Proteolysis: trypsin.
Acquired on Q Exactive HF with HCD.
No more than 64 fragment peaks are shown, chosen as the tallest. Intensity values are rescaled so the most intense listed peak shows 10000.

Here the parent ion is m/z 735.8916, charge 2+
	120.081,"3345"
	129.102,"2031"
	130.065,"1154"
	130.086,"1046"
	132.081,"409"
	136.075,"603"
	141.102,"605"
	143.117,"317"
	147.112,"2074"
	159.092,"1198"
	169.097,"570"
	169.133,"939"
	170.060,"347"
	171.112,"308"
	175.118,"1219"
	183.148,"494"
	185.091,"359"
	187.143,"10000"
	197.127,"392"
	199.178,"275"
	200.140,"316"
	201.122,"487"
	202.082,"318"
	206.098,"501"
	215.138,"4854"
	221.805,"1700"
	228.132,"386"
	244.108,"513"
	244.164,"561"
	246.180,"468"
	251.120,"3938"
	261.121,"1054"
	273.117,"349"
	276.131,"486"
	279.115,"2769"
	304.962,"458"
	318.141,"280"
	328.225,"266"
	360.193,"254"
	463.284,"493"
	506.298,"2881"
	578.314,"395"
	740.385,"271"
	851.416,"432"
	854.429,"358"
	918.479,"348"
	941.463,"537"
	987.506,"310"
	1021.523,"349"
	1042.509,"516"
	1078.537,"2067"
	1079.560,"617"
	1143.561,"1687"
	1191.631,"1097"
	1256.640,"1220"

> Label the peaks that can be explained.
120.08 = immonium F, 129.10 = y1-H2O, 130.09 = y1-NH3, 136.08 = immonium Y, 147.11 = y1, 187.14 = a2, 197.13 = b2-H2O, 202.08 = internal SN, 215.14 = b2, 246.18 = y2, 261.12 = internal PY, 328.23 = b3, 506.30 = y4, 740.39 = y6, 854.43 = y7, 941.46 = y8, 1042.51 = y9, 1143.56 = y10, 1256.64 = y11

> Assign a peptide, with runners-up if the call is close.
TILTTSNSFPYVK
Est. probability: 99%
Probably co-isolated: MFIGGLSWDTSKK (2+), giving 279.12 = b2, 463.28 = y4, 578.31 = y5, 851.42 = y7, 1021.52 = y9, 1191.63 = y11